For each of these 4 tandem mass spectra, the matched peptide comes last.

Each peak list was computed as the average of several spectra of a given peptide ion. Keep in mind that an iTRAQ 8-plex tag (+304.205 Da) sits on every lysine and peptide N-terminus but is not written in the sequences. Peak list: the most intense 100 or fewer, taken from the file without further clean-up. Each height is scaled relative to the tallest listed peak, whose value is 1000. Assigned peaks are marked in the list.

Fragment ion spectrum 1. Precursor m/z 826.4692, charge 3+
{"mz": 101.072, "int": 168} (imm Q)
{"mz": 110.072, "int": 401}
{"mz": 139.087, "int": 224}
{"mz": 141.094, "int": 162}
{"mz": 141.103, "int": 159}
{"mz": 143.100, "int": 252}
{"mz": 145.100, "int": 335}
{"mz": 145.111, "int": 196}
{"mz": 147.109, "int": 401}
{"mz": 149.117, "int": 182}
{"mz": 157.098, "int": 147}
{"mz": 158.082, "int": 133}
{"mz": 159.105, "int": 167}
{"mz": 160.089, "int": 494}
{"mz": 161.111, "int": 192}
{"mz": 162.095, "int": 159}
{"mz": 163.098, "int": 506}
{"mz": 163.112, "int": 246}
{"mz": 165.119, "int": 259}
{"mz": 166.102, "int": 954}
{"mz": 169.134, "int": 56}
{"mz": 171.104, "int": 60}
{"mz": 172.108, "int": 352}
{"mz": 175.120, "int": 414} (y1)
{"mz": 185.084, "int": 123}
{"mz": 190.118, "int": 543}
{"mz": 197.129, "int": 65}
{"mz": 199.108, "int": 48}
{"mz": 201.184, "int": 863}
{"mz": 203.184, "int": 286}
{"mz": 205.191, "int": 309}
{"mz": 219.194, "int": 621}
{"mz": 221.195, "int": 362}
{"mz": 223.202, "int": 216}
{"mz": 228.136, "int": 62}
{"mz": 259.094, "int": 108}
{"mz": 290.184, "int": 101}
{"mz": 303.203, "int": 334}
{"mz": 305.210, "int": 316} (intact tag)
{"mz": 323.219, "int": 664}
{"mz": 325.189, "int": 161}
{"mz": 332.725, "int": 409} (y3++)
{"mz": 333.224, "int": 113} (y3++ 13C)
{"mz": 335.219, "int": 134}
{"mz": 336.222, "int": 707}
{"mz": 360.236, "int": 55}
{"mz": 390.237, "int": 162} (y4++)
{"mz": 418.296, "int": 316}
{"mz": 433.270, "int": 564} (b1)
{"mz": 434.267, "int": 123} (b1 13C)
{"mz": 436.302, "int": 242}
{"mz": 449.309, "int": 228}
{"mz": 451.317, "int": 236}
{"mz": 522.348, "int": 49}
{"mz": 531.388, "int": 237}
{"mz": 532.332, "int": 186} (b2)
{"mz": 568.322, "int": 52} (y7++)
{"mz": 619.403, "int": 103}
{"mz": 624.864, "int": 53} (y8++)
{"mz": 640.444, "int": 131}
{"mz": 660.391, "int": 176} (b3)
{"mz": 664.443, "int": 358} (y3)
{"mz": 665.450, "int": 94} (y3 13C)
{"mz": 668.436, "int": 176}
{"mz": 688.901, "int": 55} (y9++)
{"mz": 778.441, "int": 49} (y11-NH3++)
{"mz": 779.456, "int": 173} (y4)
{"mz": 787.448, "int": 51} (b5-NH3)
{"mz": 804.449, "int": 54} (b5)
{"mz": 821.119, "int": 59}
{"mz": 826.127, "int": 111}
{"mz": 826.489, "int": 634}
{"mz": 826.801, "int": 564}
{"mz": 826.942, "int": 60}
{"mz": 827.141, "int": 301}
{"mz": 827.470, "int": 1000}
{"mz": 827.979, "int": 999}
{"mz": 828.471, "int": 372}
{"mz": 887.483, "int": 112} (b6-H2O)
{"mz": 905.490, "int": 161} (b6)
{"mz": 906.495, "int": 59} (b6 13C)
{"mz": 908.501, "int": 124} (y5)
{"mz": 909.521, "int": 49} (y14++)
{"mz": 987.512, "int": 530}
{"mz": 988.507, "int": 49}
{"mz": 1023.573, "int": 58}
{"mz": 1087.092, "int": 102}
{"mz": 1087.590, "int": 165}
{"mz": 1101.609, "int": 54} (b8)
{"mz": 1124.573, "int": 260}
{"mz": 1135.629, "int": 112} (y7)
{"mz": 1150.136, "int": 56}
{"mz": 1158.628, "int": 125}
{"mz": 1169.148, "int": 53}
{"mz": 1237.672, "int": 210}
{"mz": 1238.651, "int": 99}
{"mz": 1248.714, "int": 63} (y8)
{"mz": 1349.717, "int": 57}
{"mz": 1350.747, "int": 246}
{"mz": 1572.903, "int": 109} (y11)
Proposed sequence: QVQGSTPVQLNLEN(+0.98)GKR
Probability: 0.99
Calculated mass: 2476.3859 Da
Cleavages seen: 12 of 16

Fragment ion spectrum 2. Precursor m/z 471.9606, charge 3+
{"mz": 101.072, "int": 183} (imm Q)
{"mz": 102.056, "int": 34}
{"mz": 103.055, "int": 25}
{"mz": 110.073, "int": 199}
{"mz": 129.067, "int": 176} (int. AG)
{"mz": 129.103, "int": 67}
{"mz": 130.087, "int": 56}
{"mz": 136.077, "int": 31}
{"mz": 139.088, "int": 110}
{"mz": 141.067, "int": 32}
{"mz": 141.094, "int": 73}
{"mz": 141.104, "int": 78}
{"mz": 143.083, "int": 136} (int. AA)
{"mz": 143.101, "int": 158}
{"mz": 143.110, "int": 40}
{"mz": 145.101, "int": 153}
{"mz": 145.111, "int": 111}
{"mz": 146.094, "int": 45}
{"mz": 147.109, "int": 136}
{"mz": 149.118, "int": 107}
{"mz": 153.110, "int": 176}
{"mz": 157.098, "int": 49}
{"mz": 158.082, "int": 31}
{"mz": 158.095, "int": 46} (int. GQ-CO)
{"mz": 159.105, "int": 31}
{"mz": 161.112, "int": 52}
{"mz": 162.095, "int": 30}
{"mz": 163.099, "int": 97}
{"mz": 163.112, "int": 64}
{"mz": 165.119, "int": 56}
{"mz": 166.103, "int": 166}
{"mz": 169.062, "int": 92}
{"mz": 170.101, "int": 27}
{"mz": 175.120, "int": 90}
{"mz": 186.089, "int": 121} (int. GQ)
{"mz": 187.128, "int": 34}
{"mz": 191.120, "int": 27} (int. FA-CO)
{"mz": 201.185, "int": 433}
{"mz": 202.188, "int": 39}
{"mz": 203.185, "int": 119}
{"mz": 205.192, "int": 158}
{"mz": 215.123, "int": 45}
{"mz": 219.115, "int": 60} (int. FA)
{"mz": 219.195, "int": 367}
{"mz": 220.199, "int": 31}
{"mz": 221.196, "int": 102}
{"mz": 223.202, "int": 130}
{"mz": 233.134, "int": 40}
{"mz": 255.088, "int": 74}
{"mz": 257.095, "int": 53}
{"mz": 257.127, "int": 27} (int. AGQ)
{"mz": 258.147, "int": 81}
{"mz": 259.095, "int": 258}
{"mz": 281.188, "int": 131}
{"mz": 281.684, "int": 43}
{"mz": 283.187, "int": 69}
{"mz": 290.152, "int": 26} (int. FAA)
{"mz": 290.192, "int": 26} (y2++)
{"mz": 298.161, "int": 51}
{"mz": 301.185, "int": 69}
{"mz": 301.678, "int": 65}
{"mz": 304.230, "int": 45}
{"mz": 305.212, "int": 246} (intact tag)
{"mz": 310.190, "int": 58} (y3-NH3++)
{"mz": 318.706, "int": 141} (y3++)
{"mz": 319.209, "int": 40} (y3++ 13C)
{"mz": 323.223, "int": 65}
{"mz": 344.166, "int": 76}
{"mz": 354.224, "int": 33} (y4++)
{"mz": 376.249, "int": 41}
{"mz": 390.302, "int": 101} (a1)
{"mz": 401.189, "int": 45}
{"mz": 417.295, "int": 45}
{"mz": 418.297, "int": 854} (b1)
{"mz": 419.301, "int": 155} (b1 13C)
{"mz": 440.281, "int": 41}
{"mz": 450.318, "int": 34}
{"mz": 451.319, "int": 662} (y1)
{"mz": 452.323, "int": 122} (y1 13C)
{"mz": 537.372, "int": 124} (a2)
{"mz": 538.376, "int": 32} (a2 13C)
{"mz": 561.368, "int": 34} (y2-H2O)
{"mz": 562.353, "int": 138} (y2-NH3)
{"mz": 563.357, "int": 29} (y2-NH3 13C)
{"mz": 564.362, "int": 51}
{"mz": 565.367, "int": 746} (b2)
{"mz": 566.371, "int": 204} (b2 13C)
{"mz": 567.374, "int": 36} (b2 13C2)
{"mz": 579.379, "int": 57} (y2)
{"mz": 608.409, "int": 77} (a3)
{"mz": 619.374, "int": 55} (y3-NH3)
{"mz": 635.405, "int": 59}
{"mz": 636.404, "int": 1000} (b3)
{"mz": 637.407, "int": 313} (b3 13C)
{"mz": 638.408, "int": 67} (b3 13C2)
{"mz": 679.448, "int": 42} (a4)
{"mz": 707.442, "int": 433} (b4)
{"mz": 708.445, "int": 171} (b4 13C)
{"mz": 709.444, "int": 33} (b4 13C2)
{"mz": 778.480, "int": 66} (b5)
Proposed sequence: LFAAAGQK
Probability: 0.99
Calculated mass: 1412.8601 Da
Cleavages seen: 7 of 7

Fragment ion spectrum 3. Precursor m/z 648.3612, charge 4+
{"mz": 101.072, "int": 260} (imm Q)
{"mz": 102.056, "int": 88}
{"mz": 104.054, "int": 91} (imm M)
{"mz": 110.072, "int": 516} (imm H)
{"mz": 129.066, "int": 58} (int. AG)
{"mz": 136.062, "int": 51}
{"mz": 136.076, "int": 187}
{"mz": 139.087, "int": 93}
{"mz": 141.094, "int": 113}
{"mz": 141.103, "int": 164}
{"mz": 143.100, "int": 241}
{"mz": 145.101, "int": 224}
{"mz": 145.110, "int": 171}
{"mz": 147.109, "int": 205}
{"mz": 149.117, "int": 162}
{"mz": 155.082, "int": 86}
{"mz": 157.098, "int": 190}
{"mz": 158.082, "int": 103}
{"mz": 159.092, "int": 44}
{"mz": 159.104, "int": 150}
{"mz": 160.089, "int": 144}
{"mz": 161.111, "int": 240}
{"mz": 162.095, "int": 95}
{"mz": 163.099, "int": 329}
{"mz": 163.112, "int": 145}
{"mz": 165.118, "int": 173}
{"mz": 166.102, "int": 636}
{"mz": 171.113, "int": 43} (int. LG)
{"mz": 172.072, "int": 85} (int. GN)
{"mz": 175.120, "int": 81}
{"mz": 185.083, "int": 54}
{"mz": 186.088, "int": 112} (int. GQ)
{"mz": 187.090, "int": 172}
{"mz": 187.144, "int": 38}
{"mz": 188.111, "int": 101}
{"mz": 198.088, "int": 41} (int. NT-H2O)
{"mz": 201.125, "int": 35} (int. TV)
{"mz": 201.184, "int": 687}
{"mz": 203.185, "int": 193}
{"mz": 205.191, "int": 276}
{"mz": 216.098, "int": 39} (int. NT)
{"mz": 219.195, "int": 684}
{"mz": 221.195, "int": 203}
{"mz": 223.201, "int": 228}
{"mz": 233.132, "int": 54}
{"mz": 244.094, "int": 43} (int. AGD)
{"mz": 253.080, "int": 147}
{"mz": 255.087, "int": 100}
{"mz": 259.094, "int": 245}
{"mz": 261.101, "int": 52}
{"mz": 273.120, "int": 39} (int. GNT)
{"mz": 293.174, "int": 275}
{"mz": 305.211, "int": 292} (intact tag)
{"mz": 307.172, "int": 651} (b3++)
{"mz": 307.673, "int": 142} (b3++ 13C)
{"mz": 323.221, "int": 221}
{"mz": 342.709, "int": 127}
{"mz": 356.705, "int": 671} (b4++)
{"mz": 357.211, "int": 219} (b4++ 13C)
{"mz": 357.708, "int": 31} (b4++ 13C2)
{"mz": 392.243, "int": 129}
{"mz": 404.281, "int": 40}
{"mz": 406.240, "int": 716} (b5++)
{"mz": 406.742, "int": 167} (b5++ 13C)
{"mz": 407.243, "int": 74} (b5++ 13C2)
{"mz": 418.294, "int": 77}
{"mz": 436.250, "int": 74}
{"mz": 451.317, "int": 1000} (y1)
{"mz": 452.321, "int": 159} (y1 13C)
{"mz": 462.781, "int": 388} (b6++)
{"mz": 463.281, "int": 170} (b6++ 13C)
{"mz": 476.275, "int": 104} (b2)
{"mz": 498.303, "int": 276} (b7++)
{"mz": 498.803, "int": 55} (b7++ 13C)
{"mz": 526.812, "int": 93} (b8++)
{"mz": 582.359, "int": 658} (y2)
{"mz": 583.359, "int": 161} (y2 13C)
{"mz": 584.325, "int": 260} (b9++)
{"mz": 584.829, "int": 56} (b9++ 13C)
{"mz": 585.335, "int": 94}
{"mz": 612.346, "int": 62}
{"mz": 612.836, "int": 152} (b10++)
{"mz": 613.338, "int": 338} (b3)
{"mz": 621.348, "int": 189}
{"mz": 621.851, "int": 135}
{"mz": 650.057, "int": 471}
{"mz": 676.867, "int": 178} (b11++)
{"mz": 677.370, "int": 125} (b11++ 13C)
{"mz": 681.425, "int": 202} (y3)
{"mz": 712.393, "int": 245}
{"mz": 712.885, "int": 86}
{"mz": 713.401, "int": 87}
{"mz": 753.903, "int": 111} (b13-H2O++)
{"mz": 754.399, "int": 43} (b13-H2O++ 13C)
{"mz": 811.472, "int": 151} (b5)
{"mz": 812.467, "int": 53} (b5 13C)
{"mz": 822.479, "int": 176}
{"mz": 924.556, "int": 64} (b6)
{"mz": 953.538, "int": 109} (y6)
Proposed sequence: NGHVVIAGDGQATLGNTVMK
Probability: 0.99
Calculated mass: 2589.4158 Da
Cleavages seen: 14 of 19

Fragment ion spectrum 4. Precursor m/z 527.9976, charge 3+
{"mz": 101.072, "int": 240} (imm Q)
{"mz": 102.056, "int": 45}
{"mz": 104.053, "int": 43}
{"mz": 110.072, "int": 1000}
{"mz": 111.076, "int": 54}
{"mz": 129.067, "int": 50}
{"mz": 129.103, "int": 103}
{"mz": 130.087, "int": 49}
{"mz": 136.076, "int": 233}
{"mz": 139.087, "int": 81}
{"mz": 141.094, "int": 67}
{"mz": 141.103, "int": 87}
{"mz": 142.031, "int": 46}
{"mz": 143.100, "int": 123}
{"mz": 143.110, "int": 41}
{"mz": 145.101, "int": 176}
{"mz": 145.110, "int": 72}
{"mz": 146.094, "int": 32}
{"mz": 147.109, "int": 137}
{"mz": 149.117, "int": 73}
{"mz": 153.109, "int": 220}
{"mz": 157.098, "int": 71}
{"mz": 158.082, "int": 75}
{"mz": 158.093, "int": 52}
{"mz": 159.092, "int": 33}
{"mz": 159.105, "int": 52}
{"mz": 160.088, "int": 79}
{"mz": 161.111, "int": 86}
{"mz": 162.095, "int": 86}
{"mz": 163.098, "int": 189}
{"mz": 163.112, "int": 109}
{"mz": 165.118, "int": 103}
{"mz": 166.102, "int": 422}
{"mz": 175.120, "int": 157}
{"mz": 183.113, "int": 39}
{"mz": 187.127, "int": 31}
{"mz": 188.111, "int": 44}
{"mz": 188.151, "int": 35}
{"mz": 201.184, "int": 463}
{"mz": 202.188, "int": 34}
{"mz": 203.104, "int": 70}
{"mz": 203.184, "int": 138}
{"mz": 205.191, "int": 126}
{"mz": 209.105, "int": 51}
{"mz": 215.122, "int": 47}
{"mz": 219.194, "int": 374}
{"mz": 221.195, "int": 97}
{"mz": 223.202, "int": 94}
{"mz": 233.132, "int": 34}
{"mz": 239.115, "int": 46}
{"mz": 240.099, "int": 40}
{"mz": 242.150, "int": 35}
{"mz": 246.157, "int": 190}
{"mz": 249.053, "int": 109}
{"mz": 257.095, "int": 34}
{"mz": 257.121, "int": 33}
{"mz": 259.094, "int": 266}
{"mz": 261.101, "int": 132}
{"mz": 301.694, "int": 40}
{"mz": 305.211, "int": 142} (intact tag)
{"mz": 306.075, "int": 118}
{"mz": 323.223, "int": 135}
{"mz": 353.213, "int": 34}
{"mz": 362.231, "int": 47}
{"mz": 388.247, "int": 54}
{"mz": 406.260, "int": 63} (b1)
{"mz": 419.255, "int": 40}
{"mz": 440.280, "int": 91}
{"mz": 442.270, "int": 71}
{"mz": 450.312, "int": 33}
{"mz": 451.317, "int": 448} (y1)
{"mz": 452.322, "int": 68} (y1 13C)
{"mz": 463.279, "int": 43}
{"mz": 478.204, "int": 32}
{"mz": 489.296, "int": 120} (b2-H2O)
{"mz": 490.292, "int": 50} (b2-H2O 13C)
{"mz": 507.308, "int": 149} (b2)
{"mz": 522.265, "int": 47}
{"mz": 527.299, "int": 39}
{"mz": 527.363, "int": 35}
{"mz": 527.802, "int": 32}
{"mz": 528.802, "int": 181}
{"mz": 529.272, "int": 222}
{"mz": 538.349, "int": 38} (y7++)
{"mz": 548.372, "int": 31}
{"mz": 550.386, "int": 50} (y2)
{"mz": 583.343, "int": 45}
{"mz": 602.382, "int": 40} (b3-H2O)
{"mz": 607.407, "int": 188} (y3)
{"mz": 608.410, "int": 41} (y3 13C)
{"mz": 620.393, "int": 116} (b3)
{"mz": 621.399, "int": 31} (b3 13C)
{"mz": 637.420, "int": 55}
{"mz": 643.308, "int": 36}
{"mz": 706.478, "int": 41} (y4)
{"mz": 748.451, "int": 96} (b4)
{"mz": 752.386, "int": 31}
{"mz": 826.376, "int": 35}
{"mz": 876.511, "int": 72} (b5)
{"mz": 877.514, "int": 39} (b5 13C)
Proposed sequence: TTLQQVGVK
Probability: 0.90
Calculated mass: 1580.9711 Da
Cleavages seen: 8 of 8

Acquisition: Organism(s): Escherichia coli. Spectra were acquired by HCD fragmentation.